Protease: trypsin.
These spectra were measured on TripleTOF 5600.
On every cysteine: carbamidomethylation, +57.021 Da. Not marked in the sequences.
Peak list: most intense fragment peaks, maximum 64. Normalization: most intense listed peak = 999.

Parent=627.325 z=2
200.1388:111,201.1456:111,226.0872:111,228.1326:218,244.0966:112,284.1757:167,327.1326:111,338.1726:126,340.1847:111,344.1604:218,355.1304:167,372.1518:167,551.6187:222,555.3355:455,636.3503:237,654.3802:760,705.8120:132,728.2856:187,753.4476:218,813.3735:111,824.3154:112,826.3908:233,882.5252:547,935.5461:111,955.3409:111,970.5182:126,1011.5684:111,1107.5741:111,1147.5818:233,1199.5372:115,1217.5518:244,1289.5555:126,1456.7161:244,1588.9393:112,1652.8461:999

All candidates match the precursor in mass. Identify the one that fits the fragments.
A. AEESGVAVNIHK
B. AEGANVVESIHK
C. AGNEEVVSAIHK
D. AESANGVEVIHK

AGNEEVVSAIHK, choice C. Matched b and y ions: 3 for A, 3 for B, 9 for C and 3 for D.

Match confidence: 0.99
Marked peaks: {"b3-NH3": 226.0872, "y2": 284.1757, "a4": 344.1604, "b4-NH3": 355.1304, "b4": 372.1518, "y5": 555.3355, "y6": 654.3802, "y7": 753.4476, "y8": 882.5252, "b10": 970.5182, "y9": 1011.5684, "b11": 1107.5741}